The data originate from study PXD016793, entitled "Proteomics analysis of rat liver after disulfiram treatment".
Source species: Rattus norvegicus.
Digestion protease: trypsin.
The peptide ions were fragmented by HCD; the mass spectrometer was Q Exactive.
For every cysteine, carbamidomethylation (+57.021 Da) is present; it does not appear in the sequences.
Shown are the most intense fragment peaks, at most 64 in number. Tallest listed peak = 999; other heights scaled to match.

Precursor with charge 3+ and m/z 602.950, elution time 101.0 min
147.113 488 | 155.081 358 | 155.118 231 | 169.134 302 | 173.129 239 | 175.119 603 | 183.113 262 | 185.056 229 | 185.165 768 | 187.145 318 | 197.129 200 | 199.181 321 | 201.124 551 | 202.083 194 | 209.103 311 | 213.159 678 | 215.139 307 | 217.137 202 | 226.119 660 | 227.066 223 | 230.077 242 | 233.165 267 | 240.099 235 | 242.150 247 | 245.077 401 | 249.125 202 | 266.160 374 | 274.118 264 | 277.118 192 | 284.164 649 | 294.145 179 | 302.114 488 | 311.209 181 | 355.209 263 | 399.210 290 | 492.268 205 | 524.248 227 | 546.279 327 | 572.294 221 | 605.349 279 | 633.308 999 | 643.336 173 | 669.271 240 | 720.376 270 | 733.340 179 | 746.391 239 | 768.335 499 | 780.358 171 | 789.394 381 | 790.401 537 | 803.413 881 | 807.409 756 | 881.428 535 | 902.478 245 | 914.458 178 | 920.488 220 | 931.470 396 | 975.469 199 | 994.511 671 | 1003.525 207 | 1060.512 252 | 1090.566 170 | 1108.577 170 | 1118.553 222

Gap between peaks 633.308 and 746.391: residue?
The distance between the peaks is 113.083, which fits the residue mass of leucine or isoleucine (L/I), 113.084.

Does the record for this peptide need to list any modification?
No.

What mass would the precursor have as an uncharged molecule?
A neutral mass of 1805.828 Da follows from (m/z − 1.00728) × 3.

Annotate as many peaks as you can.
175.12 = y1 | 202.08 = a2 | 230.08 = b2 | 399.21 = y3 | 546.28 = y4 | 633.31 = y5 | 746.39 = y6 | 789.39 = y13 2+ | 803.41 = y7 | 914.46 = y8-NH3 | 931.47 = y8 | 1060.51 = y9

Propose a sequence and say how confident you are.
DNQELFEQGLSFSHR (confident)

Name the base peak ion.
The m/z 633.308 peak is y5, meaning the last 5 residues (SFSHR), charge 1+.

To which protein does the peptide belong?
Large ribosomal subunit protein mL44 (Mrpl44, A6JW80), residues 121 to 135.